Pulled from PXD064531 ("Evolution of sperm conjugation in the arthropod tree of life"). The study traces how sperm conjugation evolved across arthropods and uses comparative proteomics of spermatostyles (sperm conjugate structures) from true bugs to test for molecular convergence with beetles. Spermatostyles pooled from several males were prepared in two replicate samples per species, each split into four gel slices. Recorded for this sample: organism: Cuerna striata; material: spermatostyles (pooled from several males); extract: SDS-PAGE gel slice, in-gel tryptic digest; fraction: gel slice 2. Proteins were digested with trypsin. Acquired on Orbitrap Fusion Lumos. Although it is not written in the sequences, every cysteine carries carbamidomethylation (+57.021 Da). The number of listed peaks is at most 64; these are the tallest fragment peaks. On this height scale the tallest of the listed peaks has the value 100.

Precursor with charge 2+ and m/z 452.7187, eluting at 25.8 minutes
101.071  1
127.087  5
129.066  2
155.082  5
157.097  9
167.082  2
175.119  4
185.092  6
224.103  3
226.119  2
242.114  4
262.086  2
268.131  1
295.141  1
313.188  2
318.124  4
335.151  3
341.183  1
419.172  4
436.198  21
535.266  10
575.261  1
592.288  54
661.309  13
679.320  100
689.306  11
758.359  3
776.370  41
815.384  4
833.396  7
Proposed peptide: AGPSGVTCR (almost certain)
Mods: only the fixed ones
Calculated mass: 903.4233 Da
Mass error: -0.4 ppm
Cleavages seen: 8 of 8
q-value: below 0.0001
Order not shown by the fragments: none
Peaks accounted for:
m/z 175.119: y1
m/z 335.151: y2
m/z 436.198: y3
m/z 535.266: y4
m/z 592.288: y5
m/z 679.320: y6
m/z 776.370: y7
m/z 833.396: y8
m/z 129.066: b2
m/z 226.119: b3
m/z 318.124: y2-NH3
m/z 419.172: y3-NH3
m/z 575.261: y5-NH3
m/z 661.309: y6-H2O
m/z 758.359: y7-H2O
m/z 815.384: y8-H2O
m/z 295.141: b4-H2O
m/z 101.071: a2
m/z 127.087: internal GP-CO
m/z 155.082: internal GP
m/z 157.097: internal GV
m/z 167.082: internal PS-H2O
m/z 185.092: internal PS
m/z 224.103: internal GPS-H2O
m/z 242.114: internal GPS
m/z 262.086: internal TC
m/z 341.183: internal PSGV